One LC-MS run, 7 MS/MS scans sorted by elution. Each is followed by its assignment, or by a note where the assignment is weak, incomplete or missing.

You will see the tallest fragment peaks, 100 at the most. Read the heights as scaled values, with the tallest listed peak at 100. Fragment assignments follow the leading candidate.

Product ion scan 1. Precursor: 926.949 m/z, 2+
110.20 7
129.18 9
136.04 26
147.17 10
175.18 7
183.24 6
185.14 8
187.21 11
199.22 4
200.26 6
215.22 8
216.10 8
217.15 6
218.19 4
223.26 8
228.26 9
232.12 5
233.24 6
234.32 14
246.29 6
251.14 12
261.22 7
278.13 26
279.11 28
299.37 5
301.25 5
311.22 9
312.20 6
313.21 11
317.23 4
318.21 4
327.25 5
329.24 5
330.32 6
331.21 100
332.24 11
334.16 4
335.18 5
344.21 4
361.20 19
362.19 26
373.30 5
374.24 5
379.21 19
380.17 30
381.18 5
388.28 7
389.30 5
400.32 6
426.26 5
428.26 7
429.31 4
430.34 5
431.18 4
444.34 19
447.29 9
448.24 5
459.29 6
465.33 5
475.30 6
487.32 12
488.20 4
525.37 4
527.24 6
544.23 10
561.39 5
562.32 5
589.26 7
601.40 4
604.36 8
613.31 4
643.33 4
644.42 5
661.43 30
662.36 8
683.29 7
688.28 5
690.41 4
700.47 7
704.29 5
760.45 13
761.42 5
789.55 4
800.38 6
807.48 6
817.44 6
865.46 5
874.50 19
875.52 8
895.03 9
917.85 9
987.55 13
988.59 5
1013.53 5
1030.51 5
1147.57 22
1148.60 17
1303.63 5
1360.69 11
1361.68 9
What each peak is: y1 = 147.17 | y2 = 234.32 | y3 = 331.21 | y4 = 444.34 | y5 = 604.36 | y6 = 661.43 | y7 = 760.45 | y8 = 874.50 | y9 = 987.55 | y10 = 1147.57 | y12 = 1303.63 | y13 = 1360.69 | b2 = 279.11 | b3 = 380.17 | y1-H2O = 129.18 | y2-H2O = 216.10 | y3-H2O = 313.21 | y4-H2O = 426.26 | y6-NH3 = 644.42 | b2-H2O = 261.22 | b3-H2O = 362.19 | b4-H2O = 475.30 | b6-H2O = 589.26 | b7-H2O = 688.28 | a2 = 251.14 | a4 = 465.33 | parent-H2O^2 = 917.85 | imm(Y) = 136.04 | b3 iso1 = 381.18 | y6 iso1 = 662.36 | y7 iso1 = 761.42 | y8 iso1 = 875.52 | y9 iso1 = 988.59 | y10 iso1 = 1148.60 | y13 iso1 = 1361.68
Candidate: [+27.9949]-YSTLGGVC[+57.0215]LNVGC[+57.0215]IPSK
P(correct): 0.70
Other candidates: YS[+27.9949]TLGGVC[+57.0215]LNVGC[+57.0215]IPSK, probability 0.15
Too few site-determining ions to place the modification firmly.

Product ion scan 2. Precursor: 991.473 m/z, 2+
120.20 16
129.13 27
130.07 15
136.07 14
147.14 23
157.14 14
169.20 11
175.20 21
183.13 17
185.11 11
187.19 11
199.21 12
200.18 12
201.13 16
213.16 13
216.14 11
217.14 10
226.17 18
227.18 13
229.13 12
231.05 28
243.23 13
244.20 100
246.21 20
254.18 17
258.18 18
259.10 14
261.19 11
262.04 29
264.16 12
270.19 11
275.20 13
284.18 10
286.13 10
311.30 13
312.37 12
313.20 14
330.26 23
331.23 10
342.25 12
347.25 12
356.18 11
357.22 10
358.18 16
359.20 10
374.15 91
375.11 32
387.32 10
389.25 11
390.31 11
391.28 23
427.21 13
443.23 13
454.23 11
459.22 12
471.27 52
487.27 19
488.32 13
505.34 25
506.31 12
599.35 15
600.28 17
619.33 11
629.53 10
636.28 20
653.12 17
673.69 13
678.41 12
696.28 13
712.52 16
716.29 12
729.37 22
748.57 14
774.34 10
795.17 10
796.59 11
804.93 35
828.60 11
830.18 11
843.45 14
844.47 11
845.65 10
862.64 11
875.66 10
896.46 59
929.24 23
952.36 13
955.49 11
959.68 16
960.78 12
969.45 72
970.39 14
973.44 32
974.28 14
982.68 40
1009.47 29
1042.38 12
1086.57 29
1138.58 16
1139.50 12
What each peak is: y1 = 147.14 | y2 = 244.20 | y3 = 391.28 | y4 = 505.34 | y5 = 636.28 | y7 = 896.46 | y8 = 1009.47 | y9 = 1138.58 | y13^2 = 748.57 | y14^2 = 804.93 | y15^2 = 862.64 | b2 = 259.10 | b3 = 374.15 | b4 = 487.27 | b7 = 716.29 | b9 = 973.44 | b10 = 1086.57 | y1-H2O = 129.13 | y2-H2O = 226.17 | y5-NH3 = 619.33 | b3-H2O = 356.18 | b9-H2O = 955.49 | a2 = 231.05 | a4 = 459.22 | parent-H2O^2 = 982.68 | imm(F) = 120.20 | imm(Y) = 136.07 | b3 iso1 = 375.11 | b9 iso1 = 974.28 | y9 iso1 = 1139.50
Candidate: [+26.0157]-TMDIGGDKELPYMNFPK
P(correct): 0.85
Other candidates: none
Cleavages seen: 12 of 16

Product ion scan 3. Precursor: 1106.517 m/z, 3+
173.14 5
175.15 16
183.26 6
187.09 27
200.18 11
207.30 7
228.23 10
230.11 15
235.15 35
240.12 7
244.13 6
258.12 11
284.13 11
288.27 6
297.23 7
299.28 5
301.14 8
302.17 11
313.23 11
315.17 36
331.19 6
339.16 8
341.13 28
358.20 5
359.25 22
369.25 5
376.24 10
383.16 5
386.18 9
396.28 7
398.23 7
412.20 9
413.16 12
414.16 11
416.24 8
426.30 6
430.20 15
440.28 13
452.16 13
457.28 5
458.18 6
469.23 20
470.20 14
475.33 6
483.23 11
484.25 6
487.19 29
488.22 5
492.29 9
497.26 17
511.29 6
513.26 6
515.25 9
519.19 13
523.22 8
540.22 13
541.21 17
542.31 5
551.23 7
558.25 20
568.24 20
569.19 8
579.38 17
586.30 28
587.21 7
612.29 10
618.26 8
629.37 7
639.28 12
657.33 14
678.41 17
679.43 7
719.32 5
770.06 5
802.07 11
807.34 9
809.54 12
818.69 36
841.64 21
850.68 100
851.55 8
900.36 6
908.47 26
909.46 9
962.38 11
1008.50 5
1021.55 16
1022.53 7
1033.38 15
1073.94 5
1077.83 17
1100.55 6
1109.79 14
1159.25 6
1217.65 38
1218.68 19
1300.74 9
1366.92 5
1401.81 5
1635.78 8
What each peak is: y1 = 175.15 | y2 = 288.27 | y4 = 492.29 | y5 = 579.38 | y6 = 678.41 | y7 = 807.34 | y8 = 908.47 | y9 = 1021.55 | y9^2 = 511.29 | y11 = 1217.65 | y14^2 = 802.07 | y15^2 = 850.68 | y18^2 = 1073.94 | y19^2 = 1109.79 | y20^2 = 1159.25 | y25^2 = 1366.92 | b2 = 173.14 | b3 = 230.11 | b4 = 359.25 | b5 = 487.19 | b6 = 586.30 | b7 = 657.33 | b10 = 900.36 | y4-NH3 = 475.33 | y15-H2O^2 = 841.64 | b4-H2O = 341.13 | b5-H2O = 469.23 | b6-H2O = 568.24 | b7-H2O = 639.28 | a4 = 331.19 | a6 = 558.25 | b5 iso1 = 488.22 | b6 iso1 = 587.21 | y6 iso1 = 679.43 | y8 iso1 = 909.46 | y9 iso1 = 1022.53 | y11 iso1 = 1218.68
Candidate: GDGEQVAGGETVANW[+31.9898]DPHTM[+15.9949]PVITEVSGFIR
P(correct): 0.85
Other candidates: none
Cleavages seen: 21 of 30

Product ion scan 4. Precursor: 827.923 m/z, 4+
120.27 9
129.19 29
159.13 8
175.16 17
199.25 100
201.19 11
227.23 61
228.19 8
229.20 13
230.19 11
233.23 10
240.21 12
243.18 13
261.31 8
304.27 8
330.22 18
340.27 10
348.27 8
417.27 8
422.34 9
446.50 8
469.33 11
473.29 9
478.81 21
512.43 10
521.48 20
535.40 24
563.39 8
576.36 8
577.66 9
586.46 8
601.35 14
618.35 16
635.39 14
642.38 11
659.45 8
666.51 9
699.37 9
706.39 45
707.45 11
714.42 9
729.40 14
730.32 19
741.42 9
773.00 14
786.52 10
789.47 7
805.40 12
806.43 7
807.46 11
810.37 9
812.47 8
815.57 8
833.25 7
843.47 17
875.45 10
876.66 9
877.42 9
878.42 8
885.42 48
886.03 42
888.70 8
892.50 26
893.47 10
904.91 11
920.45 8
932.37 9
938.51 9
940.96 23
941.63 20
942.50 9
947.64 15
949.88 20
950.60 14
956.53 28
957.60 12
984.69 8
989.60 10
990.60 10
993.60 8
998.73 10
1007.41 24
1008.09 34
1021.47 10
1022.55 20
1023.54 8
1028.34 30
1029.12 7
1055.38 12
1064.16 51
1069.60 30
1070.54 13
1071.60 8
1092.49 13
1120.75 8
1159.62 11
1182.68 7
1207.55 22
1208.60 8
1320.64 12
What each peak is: y1 = 175.16 | y2 = 304.27 | y3 = 417.27 | y4 = 635.39 | y5 = 706.39 | y6 = 805.40 | y7 = 892.50 | y8 = 1021.47 | y9 = 1092.49 | y10 = 1207.55 | y11 = 1320.64 | y12^2 = 729.40 | y13^2 = 786.52 | y15^2 = 885.42 | y16^2 = 949.88 | y17^2 = 1007.41 | y18^2 = 1064.16 | y19^2 = 1120.75 | y26^3 = 1028.34 | b2 = 227.23 | b3 = 340.27 | b4 = 469.33 | b8 = 956.53 | b8^2 = 478.81 | b9 = 1069.60 | b9^2 = 535.40 | b10 = 1182.68 | y4-NH3 = 618.35 | y7-NH3 = 875.45 | b8-H2O = 938.51 | a2 = 199.25 | y5 iso1 = 707.45 | y6 iso1 = 806.43 | y7 iso1 = 893.47 | b8 iso1 = 957.60 | b9 iso1 = 1070.54 | y10 iso1 = 1208.60
Candidate: LLLEKPDM[+15.9949]LLLDEPTNHLDAESVAW[+31.9898]LER
P(correct): 0.90
Other candidates: none
Cleavages seen: 22 of 27

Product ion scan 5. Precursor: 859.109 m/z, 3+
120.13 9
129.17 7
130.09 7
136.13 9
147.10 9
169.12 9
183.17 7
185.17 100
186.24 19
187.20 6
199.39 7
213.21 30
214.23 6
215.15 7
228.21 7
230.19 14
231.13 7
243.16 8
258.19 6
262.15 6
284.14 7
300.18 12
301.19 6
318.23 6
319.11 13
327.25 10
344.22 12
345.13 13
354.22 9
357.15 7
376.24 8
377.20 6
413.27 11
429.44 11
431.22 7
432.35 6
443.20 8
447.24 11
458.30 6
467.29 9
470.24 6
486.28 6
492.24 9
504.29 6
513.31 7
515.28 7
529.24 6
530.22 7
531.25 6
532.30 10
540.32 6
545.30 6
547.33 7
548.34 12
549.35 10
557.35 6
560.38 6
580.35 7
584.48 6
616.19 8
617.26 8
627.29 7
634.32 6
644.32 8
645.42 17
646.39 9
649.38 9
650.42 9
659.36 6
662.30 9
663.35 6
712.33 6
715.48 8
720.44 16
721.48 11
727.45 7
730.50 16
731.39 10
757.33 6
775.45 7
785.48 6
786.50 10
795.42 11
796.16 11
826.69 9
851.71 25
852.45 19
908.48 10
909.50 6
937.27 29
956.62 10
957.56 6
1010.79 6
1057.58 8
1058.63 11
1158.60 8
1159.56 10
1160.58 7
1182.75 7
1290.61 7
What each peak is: y1 = 147.10 | y3 = 376.24 | y4 = 447.24 | y5 = 548.34 | y6 = 649.38 | y7 = 720.44 | y9 = 956.62 | y10 = 1057.58 | y11 = 1158.60 | y12^2 = 645.42 | y14^2 = 730.50 | y16^2 = 851.71 | y17^2 = 908.48 | b2 = 213.21 | b4 = 443.20 | b5 = 557.35 | y1-H2O = 129.17 | y2-NH3 = 258.19 | b5-NH3 = 540.32 | a2 = 185.17 | a3 = 300.18 | imm(F) = 120.13 | y9 iso1 = 957.56
Candidate: VIN[+0.9840]DNFGIIEGLMTTVHATTATQK
P(correct): 0.30
Other candidates: VINDN[+0.9840]FGIIEGLMTTVHATTATQK, probability 0.25; VINDNFGIIEGLMTTVHATTATQ[+0.9840]K, probability 0.10
Too few site-determining ions to place the modification firmly.

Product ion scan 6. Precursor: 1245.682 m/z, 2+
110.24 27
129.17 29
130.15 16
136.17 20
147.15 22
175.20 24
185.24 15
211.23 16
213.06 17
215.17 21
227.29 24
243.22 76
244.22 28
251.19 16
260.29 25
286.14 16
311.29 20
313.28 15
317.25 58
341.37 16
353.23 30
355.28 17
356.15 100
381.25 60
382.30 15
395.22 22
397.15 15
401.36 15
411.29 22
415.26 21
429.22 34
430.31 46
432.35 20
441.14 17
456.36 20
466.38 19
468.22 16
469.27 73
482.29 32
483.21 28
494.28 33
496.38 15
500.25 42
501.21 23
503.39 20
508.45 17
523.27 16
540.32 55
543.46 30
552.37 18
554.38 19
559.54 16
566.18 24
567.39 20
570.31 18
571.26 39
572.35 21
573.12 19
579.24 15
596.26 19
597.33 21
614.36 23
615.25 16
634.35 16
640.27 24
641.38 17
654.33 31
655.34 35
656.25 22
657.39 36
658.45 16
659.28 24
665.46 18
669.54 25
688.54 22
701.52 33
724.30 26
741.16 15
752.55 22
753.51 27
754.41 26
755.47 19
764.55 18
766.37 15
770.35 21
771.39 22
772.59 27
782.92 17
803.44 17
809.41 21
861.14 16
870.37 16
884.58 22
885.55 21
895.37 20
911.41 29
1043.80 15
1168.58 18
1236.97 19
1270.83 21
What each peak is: y1 = 147.15 | y2 = 260.29 | y3 = 317.25 | y4 = 430.31 | y5 = 543.46 | y6 = 614.36 | y7 = 701.52 | y8 = 772.59 | y11 = 1043.80 | y14 = 1270.83 | y19^2 = 861.14 | b3 = 356.15 | b4 = 469.27 | b5 = 540.32 | b7 = 770.35 | y1-H2O = 129.17 | b8-H2O = 809.41 | a2 = 215.17 | b2 or y2-NH3 = 243.22 | parent-H2O^2 = 1236.97 | imm(H) = 110.24
Candidate: [+26.0157]-SEIIAETGAGQHGVASALASALLGLK
P(correct): 0.90
Other candidates: none
Cleavages seen: 14 of 25

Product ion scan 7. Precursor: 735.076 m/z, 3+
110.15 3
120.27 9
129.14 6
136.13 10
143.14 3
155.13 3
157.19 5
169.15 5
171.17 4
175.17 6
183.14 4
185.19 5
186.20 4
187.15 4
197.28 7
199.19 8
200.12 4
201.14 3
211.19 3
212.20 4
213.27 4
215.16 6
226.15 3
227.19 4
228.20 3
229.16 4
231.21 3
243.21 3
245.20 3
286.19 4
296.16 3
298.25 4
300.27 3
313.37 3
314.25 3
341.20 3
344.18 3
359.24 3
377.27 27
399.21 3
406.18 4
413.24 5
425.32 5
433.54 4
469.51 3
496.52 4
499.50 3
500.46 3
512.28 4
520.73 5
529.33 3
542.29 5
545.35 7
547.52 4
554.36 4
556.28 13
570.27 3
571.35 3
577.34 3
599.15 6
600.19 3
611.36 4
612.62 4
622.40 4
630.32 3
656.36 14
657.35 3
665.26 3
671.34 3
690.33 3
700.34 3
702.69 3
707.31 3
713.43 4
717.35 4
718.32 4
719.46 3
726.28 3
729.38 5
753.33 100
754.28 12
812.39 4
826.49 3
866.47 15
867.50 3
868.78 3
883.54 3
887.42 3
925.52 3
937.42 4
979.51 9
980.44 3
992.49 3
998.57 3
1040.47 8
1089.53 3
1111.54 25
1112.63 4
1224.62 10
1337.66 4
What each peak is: y1 = 175.17 | y4 = 542.29 | y6 = 656.36 | y7 = 753.33 | y7^2 = 377.27 | y8 = 866.47 | y9 = 979.51 | b3 = 286.19 | b4 = 399.21 | b5 = 512.28 | b7 = 812.39 | b8 = 925.52 | b9 = 1040.47 | b10 = 1111.54 | b10^2 = 556.28 | b11 = 1224.62 | b12 = 1337.66 | a2 = 129.14 | imm(Y) = 136.13 | y6 iso1 = 657.35 | y7 iso1 = 754.28 | y8 iso1 = 867.50 | y9 iso1 = 980.44 | b10 iso1 = 1112.63
Candidate: GVEILK[+57.0215]DLDAILIPGGFGYR
P(correct): 0.70
Other candidates: none

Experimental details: Sample details: organism: Salmonella enterica serovar Typhimurium; material: cells; medium: M9CA medium with glucose. For digestion, trypsin was used. Measurements were performed with Orbitrap Fusion Lumos as the instrument. The fragment scans are low resolution (about ±0.5 m/z).